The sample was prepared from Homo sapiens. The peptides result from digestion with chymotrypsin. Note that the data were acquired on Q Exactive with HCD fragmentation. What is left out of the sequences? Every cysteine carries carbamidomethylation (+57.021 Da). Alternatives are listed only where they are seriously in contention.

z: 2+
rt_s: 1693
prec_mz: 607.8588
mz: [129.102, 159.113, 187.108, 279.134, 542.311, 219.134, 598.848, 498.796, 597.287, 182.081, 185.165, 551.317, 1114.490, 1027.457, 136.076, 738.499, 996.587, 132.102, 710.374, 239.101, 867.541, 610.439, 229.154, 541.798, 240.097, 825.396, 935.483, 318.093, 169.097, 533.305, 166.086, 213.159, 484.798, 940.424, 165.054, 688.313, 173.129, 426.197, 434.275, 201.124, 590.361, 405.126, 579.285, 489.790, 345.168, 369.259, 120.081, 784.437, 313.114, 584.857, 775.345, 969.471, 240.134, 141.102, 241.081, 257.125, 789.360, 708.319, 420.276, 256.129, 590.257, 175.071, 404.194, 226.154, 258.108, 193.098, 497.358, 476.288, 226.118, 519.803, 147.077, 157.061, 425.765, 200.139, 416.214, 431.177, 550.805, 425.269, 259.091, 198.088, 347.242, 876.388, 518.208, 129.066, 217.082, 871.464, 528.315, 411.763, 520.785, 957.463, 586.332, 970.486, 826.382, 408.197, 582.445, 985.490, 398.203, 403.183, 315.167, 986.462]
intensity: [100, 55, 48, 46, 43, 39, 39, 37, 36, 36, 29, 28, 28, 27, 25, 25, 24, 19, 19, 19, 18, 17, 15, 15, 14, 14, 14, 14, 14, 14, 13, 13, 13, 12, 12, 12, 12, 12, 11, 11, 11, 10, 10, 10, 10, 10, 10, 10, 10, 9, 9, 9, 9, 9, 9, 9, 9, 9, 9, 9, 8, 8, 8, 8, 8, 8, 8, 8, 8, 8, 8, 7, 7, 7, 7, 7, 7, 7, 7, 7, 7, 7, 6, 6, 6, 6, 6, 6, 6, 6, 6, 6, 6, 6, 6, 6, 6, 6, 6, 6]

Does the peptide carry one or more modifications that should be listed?
No modification to report.

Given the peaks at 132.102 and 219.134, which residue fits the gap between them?
The spacing of 87.032 matches serine (S), whose residue mass is 87.032.

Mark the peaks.
542.311 [b9++], 219.134 [y2], 598.848 [precursor-H2O++], 498.796 [b8++], 185.165 [a2], 551.317 [y9++], 738.499 [b6], 996.587 [b8], 132.102 [y1], 867.541 [b7], 610.439 [b5], 533.305 [b9-H2O++], 213.159 [b2], 434.275 [b7++], 201.124 [y2-H2O], 489.790 [b8-H2O++], 369.259 [b3], 497.358 [b4], 425.765 [b7-NH3++], 425.269 [b7-H2O++], 582.445 [a5]

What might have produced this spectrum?
LVRKIQEESL (99%)

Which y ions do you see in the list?
y1, y2 and y9.

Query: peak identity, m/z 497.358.
m/z 497.358 is identified as b4, representing the first 4 residues (LVRK), charge 1+.

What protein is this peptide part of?
Eukaryotic translation initiation factor 3 subunit C-like protein (EIF3CL, B5ME19), residues 780 to 789; it is shared, with other genes numbering 1.

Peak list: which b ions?
b2, b3, b4, b5, b6, b7, b8 and b9.